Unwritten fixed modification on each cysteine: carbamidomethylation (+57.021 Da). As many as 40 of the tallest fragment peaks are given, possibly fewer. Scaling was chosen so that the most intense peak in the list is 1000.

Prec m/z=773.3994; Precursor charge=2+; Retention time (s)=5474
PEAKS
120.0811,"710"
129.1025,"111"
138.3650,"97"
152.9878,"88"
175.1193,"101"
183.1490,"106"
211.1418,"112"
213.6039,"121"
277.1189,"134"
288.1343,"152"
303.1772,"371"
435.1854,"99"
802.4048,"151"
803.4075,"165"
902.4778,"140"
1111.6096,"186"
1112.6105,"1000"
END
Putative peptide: ASFEPLVLAEADQR (prob. 90%)
PTMs: none; Precursor mass error: +0.5 ppm; Backbone bonds with an ion: 4 of 13; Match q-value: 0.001; Precursor neutral mass: 1544.784 Da; Order not fixed by the main ion series: A1-E4, P5-V7, L8-D12
Peaks accounted for: immonium F = 120.08, y1 = 175.12, PL-CO internal = 183.15, PL internal = 211.14, FE internal = 277.12, b3-H2O = 288.13, y2 = 303.18, b4 = 435.19, y7 = 802.40, y10 = 1111.61

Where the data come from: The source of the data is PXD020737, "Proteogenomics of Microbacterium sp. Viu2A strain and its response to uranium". Taxon: Microbacterium sp. The proteins had been digested by trypsin. MS/MS acquired on Q Exactive HF.